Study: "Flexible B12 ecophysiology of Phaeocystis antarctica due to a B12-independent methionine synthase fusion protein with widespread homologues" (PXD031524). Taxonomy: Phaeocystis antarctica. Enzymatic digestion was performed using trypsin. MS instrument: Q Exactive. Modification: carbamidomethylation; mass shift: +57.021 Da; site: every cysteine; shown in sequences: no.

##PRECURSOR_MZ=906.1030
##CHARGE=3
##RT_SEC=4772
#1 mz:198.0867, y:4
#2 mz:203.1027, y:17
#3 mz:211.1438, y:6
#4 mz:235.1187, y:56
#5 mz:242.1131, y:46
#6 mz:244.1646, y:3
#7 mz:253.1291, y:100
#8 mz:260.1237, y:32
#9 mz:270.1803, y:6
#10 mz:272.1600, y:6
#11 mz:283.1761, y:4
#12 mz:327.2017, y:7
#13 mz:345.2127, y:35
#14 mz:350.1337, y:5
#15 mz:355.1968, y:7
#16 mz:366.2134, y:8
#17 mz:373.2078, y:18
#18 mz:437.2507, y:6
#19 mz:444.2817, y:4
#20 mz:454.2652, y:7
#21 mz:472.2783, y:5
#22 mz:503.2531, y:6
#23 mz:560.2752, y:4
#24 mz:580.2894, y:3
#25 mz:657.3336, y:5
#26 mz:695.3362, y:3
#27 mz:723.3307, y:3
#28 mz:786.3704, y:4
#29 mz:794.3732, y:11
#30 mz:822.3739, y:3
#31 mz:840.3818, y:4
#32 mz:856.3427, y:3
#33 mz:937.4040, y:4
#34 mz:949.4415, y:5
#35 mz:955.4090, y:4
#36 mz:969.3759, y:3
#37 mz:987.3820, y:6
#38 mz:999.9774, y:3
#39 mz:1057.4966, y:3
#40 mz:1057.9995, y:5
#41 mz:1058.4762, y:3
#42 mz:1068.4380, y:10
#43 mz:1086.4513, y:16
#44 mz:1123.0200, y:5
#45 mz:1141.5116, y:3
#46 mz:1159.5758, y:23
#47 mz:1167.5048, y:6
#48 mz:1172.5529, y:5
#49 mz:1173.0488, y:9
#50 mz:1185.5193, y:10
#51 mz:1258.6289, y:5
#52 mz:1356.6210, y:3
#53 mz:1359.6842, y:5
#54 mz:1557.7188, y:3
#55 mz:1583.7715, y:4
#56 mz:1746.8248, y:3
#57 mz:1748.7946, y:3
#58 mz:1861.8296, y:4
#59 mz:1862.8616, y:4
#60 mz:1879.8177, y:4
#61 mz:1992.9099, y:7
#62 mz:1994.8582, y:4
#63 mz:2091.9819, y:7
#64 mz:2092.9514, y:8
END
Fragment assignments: 253.1291 (y2), 366.2134 (y3), 437.2507 (y4), 657.3336 (y6), 786.3704 (y7), 949.4415 (y8), 1159.5758 (y10), 580.2894 (y10^2), 1258.6289 (y11), 1359.6842 (y12), 1583.7715 (y14), 999.9774 (y19^2), 1057.4966 (y20^2), 1123.0200 (y21^2), 1172.5529 (y22^2), 203.1027 (b2), 260.1237 (b3), 373.2078 (b4), 472.2783 (b5), 1557.7188 (b16), 235.1187 (y2-H2O), 242.1131 (b3-H2O), 355.1968 (b4-H2O), 454.2652 (b5-H2O), 345.2127 (a4), 444.2817 (a5), 211.1438 (internal PI), 270.1803 (internal GIV), 272.1600 (internal TGI), 350.1337 (internal YEG), 503.2531 (internal PIYE), 723.3307 (internal PIYEGY), 1057.9995 (y20^2 13C), 1173.0488 (y22^2 13C)
Suggested sequence: TTGIVMDSGDGVSHTVPIYEGYALPH
ID confidence: confident
Mods: none; Chemical formula: C120H182N30O40S; Theoretical neutral mass: 2715.2850 Da; Error: +0.8 ppm; Intensity explained: 74%; Bonds covered: 16 of 25; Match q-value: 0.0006; Protein match: Actin (PANT1444_LOCUS18605, A0A6T7U5C1); Taxon: Phaeocystis antarctica; Neutral mass: 2715.287 Da; Specificity: one end was not made by the enzyme